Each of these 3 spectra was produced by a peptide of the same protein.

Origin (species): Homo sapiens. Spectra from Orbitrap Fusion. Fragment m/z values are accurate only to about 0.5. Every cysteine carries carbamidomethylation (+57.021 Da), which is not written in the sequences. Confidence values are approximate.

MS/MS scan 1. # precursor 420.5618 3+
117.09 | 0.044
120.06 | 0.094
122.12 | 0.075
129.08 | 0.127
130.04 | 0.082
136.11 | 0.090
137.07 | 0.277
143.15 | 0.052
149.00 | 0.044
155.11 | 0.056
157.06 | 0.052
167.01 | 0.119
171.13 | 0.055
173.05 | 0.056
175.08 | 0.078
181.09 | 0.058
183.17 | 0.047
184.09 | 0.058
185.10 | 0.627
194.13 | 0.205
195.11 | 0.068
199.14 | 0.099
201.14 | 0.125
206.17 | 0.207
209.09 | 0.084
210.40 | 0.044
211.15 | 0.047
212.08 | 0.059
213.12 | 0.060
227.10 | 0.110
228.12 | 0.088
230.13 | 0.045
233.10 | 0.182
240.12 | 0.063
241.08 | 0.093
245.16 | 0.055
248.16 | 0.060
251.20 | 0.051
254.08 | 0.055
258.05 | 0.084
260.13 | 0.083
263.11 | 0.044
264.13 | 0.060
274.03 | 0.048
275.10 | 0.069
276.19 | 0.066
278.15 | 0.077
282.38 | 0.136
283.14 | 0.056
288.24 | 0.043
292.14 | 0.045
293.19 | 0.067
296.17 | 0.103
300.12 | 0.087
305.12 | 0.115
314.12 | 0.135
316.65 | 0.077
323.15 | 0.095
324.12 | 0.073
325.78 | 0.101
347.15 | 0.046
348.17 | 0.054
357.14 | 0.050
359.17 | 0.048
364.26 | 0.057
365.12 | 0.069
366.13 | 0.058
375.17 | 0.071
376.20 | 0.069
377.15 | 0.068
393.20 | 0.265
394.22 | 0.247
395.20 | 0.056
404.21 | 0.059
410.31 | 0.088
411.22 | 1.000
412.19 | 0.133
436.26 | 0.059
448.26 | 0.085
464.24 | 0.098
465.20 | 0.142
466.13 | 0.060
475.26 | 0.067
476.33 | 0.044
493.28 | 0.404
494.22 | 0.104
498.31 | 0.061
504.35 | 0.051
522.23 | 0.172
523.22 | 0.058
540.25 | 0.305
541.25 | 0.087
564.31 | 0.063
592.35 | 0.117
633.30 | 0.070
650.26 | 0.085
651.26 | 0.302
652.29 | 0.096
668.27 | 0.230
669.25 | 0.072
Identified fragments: [(185.10, "y1 +R[+10.0083]"), (314.12, "y2 +E"), (411.22, "y3 +P"), (540.25, "y4 +E"), (668.27, "y5 +Q"), (194.13, "b2 +GK[+8.0142]"), (323.15, "b3 +E"), (493.28, "b5 +AV"), (592.35, "b6 +V"), (296.17, "y2-H2O"), (393.20, "y3-H2O"), (522.23, "y4-H2O"), (651.26, "y5-NH3"), (305.12, "b3-H2O"), (412.19, "y3 isotope"), (494.22, "b5 isotope"), (541.25, "y4 isotope"), (652.29, "y5-NH3 isotope"), (669.25, "y5 isotope")]
Top hit: GK[+8.0142]EAVVQEPER[+10.0083]
Confidence in the match: high
Also possible: n/a

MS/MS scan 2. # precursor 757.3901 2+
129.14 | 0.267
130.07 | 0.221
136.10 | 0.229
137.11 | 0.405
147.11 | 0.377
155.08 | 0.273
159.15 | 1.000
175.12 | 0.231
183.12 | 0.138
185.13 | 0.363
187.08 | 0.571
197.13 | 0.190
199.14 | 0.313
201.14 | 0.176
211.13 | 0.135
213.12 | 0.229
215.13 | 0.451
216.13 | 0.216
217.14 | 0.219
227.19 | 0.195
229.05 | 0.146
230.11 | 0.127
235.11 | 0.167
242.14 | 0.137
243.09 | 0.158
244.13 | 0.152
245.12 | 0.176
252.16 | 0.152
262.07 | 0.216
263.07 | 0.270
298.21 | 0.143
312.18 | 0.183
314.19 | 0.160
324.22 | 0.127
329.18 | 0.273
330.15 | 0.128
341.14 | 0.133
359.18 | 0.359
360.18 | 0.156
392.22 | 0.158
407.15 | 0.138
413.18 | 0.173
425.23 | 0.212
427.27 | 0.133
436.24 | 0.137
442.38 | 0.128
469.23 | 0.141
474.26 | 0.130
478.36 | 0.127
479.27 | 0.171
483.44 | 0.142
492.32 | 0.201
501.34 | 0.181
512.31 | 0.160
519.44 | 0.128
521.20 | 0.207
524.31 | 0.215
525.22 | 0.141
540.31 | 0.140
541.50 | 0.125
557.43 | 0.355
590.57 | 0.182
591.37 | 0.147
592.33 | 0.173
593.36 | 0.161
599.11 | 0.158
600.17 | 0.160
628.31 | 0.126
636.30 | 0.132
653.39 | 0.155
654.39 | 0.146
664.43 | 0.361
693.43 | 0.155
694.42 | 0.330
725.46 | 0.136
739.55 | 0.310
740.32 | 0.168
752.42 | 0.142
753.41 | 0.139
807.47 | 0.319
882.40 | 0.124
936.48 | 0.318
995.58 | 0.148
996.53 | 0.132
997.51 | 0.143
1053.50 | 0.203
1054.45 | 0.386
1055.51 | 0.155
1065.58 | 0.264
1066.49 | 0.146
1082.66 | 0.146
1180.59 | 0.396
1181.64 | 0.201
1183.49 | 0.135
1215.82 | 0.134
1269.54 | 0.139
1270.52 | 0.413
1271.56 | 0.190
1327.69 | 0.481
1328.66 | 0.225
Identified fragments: [(155.08, "y1 +K[+8.0142]"), (479.27, "y4 +TSK[+8.0142]"), (593.36, "y5 +N"), (694.42, "y6 +T"), (807.47, "y7 +L"), (936.48, "y8 +E"), (1065.58, "y9 +E"), (1180.59, "y10 +D"), (1327.69, "y11 +F"), (664.43, "y11++"), (187.08, "b2 +SV"), (137.11, "y1-H2O"), (159.15, "a2"), (1066.49, "y9 isotope"), (1181.64, "y10 isotope"), (1328.66, "y11 isotope")]
Top hit: SVFDEELTNTSK[+8.0142]K[+8.0142]
Confidence in the match: high
Also possible: n/a

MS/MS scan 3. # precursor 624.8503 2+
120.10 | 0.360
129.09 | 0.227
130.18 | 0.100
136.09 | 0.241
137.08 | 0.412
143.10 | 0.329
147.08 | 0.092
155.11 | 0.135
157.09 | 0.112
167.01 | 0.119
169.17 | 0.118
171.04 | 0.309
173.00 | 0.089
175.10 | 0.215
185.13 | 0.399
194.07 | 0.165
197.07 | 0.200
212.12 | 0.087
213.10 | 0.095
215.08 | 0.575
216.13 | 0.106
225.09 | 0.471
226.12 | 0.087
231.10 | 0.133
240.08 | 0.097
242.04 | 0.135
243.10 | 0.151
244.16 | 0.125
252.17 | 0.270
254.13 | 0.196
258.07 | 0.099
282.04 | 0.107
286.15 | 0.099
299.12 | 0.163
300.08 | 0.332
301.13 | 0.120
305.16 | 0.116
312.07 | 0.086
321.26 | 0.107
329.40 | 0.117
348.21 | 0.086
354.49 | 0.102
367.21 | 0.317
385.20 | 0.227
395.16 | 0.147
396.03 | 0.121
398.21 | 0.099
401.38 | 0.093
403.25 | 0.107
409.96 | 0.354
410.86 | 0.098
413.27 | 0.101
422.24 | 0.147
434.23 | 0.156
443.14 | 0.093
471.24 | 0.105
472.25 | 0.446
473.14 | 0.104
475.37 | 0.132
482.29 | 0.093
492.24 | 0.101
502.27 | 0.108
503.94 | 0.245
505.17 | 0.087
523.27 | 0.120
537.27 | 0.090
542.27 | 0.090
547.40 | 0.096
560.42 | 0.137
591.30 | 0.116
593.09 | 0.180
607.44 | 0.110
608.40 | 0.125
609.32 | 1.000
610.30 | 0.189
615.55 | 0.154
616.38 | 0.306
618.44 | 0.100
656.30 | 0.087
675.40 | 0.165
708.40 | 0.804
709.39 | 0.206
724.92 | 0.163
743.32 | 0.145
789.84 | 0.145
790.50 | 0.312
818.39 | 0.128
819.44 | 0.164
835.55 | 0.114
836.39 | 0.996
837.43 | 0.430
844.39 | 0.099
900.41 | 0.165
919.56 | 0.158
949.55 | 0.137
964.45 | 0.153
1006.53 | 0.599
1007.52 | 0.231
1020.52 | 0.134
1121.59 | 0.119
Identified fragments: [(185.13, "y1 +R[+10.0083]"), (286.15, "y2 +T"), (385.20, "y3 +V"), (472.25, "y4 +S"), (609.32, "y5 +H"), (305.16, "y5++"), (708.40, "y6 +V"), (836.39, "y7 +Q"), (949.55, "y8 +I"), (475.37, "y8++"), (1006.53, "y9 +G"), (503.94, "y9++"), (560.42, "y10++ +L"), (243.10, "b2 +EL"), (300.08, "b3 +G"), (413.27, "b4 +I"), (367.21, "y3-H2O"), (591.30, "y5-H2O"), (818.39, "y7-H2O"), (819.44, "y7-NH3"), (225.09, "b2-H2O"), (282.04, "b3-H2O"), (395.16, "b4-H2O"), (523.27, "b5-H2O"), (215.08, "a2"), (473.14, "y4 isotope"), (610.30, "y5 isotope"), (709.39, "y6 isotope"), (837.43, "y7 isotope"), (1007.52, "y9 isotope")]
Top hit: ELGIQVHSVTR[+10.0083]
Confidence in the match: high
Also possible: n/a

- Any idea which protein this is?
  Probable ATP-dependent RNA helicase DDX27 (DDX27, Q96GQ7).

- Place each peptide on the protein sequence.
  ELGIQVHSVTR (269-279), GKEAVVQEPER (609-619), SVFDEELTNTSKK (715-727).

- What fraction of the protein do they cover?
  The coverage comes to 35 of 765 residues, or 5%.